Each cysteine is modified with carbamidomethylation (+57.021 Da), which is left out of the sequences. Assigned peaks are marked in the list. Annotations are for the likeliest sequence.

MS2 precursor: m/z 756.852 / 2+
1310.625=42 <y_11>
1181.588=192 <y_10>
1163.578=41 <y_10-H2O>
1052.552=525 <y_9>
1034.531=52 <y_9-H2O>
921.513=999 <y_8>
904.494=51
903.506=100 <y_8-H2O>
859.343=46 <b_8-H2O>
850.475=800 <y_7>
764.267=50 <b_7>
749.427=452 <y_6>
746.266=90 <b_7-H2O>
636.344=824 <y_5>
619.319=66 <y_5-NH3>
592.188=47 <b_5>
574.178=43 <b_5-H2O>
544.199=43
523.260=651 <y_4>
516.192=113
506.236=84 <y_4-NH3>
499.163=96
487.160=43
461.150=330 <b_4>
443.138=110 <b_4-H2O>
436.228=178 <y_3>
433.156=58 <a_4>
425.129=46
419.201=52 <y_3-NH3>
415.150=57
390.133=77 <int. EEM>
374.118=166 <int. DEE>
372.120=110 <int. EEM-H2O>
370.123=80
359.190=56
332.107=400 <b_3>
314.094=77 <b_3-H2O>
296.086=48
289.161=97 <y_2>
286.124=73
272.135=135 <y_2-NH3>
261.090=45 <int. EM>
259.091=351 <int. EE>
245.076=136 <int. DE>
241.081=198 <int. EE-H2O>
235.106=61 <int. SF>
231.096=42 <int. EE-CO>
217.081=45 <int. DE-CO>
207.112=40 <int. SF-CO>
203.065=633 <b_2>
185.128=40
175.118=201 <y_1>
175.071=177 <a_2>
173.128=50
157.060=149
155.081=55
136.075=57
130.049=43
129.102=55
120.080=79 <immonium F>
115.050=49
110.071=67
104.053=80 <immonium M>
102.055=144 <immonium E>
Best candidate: SDEEMATILSFNR
Posterior probability: 99%
Mods: none | Molecular formula: C63H101N17O24S | Calculated monoisotopic mass: 1511.6926 Da | Bonds covered: 11 of 12 | Neutral mass: 1511.689 Da | Order not shown by the fragments: S1-D2

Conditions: Source species: Homo sapiens. The sample: run type: fraction series; strain: HCCLM3; material: cells; health: hepatocellular carcinoma; method: Q Exactive, data-dependent LC-MS/MS. Peptide fragmentation: HCD.